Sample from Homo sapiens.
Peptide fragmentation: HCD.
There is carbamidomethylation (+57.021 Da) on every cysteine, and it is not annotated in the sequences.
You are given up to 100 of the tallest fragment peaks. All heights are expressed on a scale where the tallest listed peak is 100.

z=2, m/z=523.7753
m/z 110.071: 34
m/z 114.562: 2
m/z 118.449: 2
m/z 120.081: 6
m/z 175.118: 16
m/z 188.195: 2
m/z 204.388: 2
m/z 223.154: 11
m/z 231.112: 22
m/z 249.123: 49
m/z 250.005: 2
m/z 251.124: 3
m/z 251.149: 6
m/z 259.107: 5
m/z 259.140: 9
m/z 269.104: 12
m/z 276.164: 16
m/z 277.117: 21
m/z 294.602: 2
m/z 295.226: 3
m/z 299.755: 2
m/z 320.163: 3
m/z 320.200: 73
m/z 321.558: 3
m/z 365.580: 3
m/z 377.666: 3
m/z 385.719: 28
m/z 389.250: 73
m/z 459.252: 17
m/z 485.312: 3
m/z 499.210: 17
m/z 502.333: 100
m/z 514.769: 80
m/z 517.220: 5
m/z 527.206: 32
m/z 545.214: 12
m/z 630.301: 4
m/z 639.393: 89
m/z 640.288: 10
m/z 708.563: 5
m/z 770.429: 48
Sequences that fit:
* EFMHILTR: very strong
Mods: none; Formula: C47H75N13O12S; Calculated mass: 1045.5379 Da; Share of listed intensity explained: 90%; Bond coverage: 7 of 7; From protein: Caspase-3 (CASP3, P42574); Species: Homo sapiens; Observed mass: 1045.536 Da
Interpreted peaks:
y1: 175.118
y2: 276.164
y3: 389.250
y4: 502.333
y5: 639.393
y5++: 320.200
y6: 770.429
y6++: 385.719
y7++: 459.252
b2: 277.117
b4: 545.214
y2-NH3: 259.140
y4-NH3: 485.312
b2-H2O: 259.107
b4-H2O: 527.206
b5-H2O: 640.288
a2: 249.123
a4: 517.220
p-H2O++: 514.769
int(HI-CO): 223.154
int(HI): 251.149
int(MH): 269.104
Imm-H: 110.071
Imm-F: 120.081